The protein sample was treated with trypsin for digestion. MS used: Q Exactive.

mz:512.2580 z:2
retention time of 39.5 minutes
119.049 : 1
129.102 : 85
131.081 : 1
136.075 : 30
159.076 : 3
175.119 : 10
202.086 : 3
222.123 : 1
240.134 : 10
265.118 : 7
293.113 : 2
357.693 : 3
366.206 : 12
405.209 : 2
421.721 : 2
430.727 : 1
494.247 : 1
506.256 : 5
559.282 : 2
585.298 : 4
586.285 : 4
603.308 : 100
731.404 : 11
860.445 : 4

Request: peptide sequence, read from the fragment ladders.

From precursor m/z 512.2580 and charge 2+, the neutral mass comes to 1022.501 Da.

Reading the y ions from the C-terminus, with water plus a proton (19.018) as the start:
y1 175.119: +156.101 = R
y3 405.209: +230.090 = a gap that could be E + T, or M + V
y4 506.256: +101.047 = T
y5 603.308: +97.052 = P
y6 731.404: +128.096 = K
y7 860.445: +129.041 = E
From the final y ion to the full peptide (MH+): 163.06 = Y

These steps get as far as YEKPT[230.090 Da]R, leaving the gaps open.

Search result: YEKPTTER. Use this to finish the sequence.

Gap 230.090 -> TE (230.090)
Calculated mass 1022.503 Da; observed 1022.501 Da.

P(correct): 0.99
Peak assignments: Y immonium 136.075, y1 175.119, a2 265.118, b2 293.113, y6-NH3++ 357.693, y6++ 366.206, y3 405.209, y7-H2O++ 421.721, y7++ 430.727, y4 506.256, y5-H2O 585.298, y5-NH3 586.285, y5 603.308, y6 731.404, y7 860.445